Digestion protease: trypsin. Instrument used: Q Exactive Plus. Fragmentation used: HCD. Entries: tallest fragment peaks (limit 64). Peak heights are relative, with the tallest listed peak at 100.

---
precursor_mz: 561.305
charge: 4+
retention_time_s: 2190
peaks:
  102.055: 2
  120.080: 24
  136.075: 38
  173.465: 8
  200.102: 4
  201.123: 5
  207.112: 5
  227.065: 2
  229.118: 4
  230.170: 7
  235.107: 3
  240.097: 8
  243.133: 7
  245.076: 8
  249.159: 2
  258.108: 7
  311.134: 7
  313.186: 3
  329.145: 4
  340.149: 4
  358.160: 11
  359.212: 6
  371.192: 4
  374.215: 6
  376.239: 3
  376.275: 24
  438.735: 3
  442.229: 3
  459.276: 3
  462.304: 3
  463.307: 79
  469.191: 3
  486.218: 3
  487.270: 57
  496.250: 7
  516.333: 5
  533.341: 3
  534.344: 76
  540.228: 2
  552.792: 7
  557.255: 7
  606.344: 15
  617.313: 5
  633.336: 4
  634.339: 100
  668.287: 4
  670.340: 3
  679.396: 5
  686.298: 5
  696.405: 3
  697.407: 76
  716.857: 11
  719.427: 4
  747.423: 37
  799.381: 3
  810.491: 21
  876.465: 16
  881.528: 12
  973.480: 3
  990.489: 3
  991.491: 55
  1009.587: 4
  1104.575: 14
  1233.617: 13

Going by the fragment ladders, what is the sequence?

The 4+ precursor ion, m/z 561.305, has neutral mass 2241.191 Da.

The y-ion series, read from the C-terminus, with a start of 19.018 (water plus a proton):
y1 376.275: +357.257 = K(+229.16)
y2 463.307: +87.032 = S
y3 534.344: +71.037 = A
y4 697.407: +163.063 = Y
y5 810.491: +113.084 = L/I
y6 881.528: +71.037 = A
y7 1009.587: +128.059 = Q
Gap from the last y ion to MH+: 1232.61 = a gap, left open

b ions in order from the N-terminus, measured from a proton (1.007):
b1 359.212: +358.205 = E with the terminal +229.16
b2 487.270: +128.058 = Q
b3 634.339: +147.069 = F
b4 747.423: +113.084 = L/I
b5 876.465: +129.042 = E
b6 991.491: +115.026 = D
b7 1104.575: +113.084 = L/I
b8 1233.617: +129.042 = E

The peptide assignment is [TMT6plex]-EQFLEDLEQALYASK[TMT6plex], for which the calculated mass is 2241.193 Da. Note that the steps do not separate L from I.

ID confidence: confident, 99%
Fragment ions:
102.055  E immonium
120.080  F immonium
136.075  Y immonium
200.102  internal QA
201.123  internal DL-CO
207.112  internal YA-CO
227.065  internal ED-H2O
229.118  internal DL
230.170  tag ion
235.107  internal YA
240.097  internal EQ-H2O
243.133  internal LE
245.076  internal ED
258.108  internal EQ
311.134  internal EQA-H2O
313.186  internal QAL
329.145  internal EQA
340.149  internal LED-H2O
358.160  internal LED
359.212  b1
371.192  internal LEQ
376.275  y1
442.229  internal LEQA
459.276  a2
463.307  y2
486.218  internal DLEQ
487.270  b2
516.333  y3-H2O
534.344  y3
606.344  a3
617.313  b3-NH3
634.339  b3
679.396  y4-H2O
697.407  y4
719.427  a4
747.423  b4
810.491  y5
876.465  b5
881.528  y6
973.480  b6-H2O
991.491  b6
1009.587  y7
1104.575  b7
1233.617  b8